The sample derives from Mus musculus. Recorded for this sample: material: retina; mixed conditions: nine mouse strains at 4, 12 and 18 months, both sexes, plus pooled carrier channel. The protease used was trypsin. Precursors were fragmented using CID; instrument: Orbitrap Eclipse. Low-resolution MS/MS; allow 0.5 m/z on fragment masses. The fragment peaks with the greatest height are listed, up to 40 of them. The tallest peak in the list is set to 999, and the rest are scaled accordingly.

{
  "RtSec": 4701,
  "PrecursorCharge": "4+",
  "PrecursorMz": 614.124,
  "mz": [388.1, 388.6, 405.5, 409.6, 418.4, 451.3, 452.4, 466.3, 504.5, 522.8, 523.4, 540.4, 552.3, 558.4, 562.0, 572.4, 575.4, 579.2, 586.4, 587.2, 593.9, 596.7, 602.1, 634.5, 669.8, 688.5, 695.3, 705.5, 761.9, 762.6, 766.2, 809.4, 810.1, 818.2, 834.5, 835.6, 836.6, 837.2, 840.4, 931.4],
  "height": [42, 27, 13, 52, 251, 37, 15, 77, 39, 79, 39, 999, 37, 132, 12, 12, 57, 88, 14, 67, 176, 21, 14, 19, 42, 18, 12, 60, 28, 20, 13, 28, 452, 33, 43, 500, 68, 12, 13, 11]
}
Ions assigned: 451.3 [y1+ +K(tmtpro)] | 552.3 [y2+ +T] | 835.6 [y4+ +PW] | 418.4 [y4++] | 669.8 [y6++ +AK(tmtpro)] | 705.5 [y7++ +A] | 761.9 [y8++ +L] | 522.8 [b6++] | 558.4 [b7++ +A] | 593.9 [b8++ +A] | 810.1 [b9++ +K(tmtpro)] | 452.4 [y1+ iso1] | 836.6 [y4+ iso1]
Likeliest peptide: (tmtpro)-QQQEILAAK(tmtpro)PWTK(tmtpro) (prob. 0.99)
Calculated monoisotopic mass: 2452.4624 Da; Intensity explained: 51%; Bond coverage: 7 of 12; Precursor neutral mass: 2452.467 Da; Order not fixed by the main ion series: Q1-I5, P10-W11